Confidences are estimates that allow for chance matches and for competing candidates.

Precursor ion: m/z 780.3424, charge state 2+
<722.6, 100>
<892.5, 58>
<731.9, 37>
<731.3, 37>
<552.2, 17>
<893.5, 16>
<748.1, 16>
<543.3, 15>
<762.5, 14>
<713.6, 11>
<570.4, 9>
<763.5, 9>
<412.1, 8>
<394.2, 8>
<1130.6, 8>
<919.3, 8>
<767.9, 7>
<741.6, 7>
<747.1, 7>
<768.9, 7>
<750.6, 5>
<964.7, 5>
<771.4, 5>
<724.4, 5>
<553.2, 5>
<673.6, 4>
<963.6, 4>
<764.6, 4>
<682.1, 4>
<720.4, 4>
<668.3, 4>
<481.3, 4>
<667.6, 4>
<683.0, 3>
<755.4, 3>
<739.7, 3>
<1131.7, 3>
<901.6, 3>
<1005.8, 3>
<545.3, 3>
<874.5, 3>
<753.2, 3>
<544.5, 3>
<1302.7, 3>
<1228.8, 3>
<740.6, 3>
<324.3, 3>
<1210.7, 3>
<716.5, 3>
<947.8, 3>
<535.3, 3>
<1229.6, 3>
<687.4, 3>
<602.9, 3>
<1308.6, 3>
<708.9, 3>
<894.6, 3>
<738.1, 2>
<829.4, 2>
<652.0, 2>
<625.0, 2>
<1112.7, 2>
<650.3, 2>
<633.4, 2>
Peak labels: 543.3 [y5], 724.4 [y6], 892.5 [y8], 963.6 [y9], 1130.6 [y10], 1302.7 [y12], 668.3 [b6], 874.5 [y8-18], 552.2 [y11-98^2+], 412.1 [b4-18], 570.4 [b6-98], 650.3 [b6-18], 919.3 [b9-98], 1308.6 [b12-18], 731.3 [precursor-98^2+], 893.5 [y8 M+1], 1131.7 [y10 M+1]
Candidate: EQTAS(ph)APAT(ph)PLVSK 80%; or EQT(ph)ASAPAT(ph)PLVSK 20%
These differ only in where the modification sits.
Source protein: Cordon-bleu protein-like 1 (Cobll1, Q3UMF0)

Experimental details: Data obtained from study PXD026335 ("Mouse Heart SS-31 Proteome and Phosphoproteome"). Origin (species): Mus musculus. Sample conditions: material: heart; extract: phosphopeptide enrichment (Fe-IMAC); method: LTQ Orbitrap Velos, CID ion trap MS/MS. The proteins underwent trypsin digestion. The technique used to fragment the peptides was CID. Expect fragment mass errors of up to 0.5 m/z.